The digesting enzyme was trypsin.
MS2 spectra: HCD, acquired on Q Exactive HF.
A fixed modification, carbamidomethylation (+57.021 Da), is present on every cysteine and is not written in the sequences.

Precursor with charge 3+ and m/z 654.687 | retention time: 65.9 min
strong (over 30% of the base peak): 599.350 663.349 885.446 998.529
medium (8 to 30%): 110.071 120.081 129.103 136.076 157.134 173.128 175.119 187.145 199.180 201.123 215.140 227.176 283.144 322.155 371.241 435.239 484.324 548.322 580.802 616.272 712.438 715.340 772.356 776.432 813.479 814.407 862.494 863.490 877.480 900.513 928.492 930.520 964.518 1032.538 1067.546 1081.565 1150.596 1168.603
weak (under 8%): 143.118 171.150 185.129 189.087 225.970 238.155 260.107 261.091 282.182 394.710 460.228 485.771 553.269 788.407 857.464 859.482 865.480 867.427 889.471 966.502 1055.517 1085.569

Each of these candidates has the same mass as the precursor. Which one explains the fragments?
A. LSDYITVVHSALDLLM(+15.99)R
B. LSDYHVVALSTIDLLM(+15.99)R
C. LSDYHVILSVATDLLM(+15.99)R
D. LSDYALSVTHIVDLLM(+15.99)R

B

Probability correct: 0.99
Peak assignments: y_1 = 175.119 | y_2 = 322.155 | y_3 = 435.239 | y_4 = 548.322 | y_5 = 663.349 | y_6 = 776.432 | y_7 = 877.480 | y_8 = 964.518 | b_2 = 201.123 | b_5 = 616.272 | b_6 = 715.340 | b_7 = 814.407 | b_8 = 885.446 | b_9 = 998.529 | b_10 = 1085.569 | y_3-CH4SO = 371.241 | y_4-CH4SO = 484.324 | y_5-CH4SO = 599.350 | y_6-CH4SO = 712.438 | y_7-CH4SO = 813.479 | y_8-CH4SO = 900.513 | b_8-H2O = 867.427 | b_10-H2O = 1067.546 | b_11-H2O = 1168.603 | a_2 = 173.128 | internal-AL-CO = 157.134 | internal-AL = 185.129 | internal-TI-CO = 187.145 | internal-ST = 189.087 | internal-LL-CO = 199.180 | internal-TI = 215.140 | internal-LL = 227.176 | imm H = 110.071 | imm Y = 136.076